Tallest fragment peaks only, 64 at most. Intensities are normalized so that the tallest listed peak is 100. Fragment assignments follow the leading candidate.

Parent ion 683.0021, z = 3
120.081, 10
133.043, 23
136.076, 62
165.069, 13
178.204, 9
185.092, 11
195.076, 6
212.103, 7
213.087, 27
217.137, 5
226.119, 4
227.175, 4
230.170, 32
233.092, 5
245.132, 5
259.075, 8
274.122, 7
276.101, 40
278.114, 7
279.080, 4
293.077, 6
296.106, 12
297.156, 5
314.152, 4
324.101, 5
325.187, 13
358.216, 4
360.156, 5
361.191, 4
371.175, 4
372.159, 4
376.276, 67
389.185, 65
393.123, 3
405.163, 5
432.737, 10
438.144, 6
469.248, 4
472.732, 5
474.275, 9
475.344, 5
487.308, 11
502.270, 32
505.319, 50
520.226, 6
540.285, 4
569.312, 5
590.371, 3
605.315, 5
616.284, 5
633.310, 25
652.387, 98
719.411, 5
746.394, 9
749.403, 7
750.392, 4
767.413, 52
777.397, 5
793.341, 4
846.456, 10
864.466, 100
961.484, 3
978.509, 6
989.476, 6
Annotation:
120.081,immonium F
133.043,immonium C(cam)
136.076,immonium Y
185.092,internal-PD-CO
212.103,b2-CH4SO
213.087,internal-PD
217.137,internal-IM-CO
227.175,internal-LI
230.170,cleaved tag
245.132,internal-IM
259.075,b2-NH3
274.122,internal-LC[+57.0215]
276.101,b2
278.114,internal-YN
296.106,internal-C[+57.0215]Y-CO
324.101,internal-C[+57.0215]Y
325.187,b3-CH4SO
358.216,internal-LIM
360.156,internal-PDF
361.191,a3
371.175,b3-H2O
372.159,b3-NH3
376.276,y1
389.185,b3
405.163,internal-MLC[+57.0215]
432.737,y5²⁺
438.144,internal-C[+57.0215]YN
474.275,a4
487.308,y2-H2O
502.270,b4
505.319,y2
569.312,b5-CH4SO
605.315,a5
616.284,b5-NH3
633.310,b5
652.387,y3
746.394,b6
749.403,y4-H2O
750.392,y4-NH3
767.413,y4
846.456,y5-H2O
864.466,y5
961.484,y6-NH3
978.509,y6
Sequences that fit:
* M[+15.9949]QLIMLC[+57.0215]YNPDFEK[+229.1629] (99%)
Molecular formula: C88[13C]4H144N19[15N]O26S3
Precursor error: +0.8 ppm
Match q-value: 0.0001
Protein's organism: Mus musculus
Residues whose order the peaks leave open: M1-Q2, C7-Y8

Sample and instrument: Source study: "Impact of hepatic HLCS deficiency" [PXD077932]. The sample is from Mus musculus. Sample conditions: run type: fraction series; material: liver; genotype: Hlcs floxed; time: 24 h fasted; tmt mix: eGFP-injected control and iCre-injected Hlcs liver knockout; fraction: 1. The proteins underwent trypsin digestion. The fragmentation method was HCD, and the measurements were made on Orbitrap Fusion Lumos.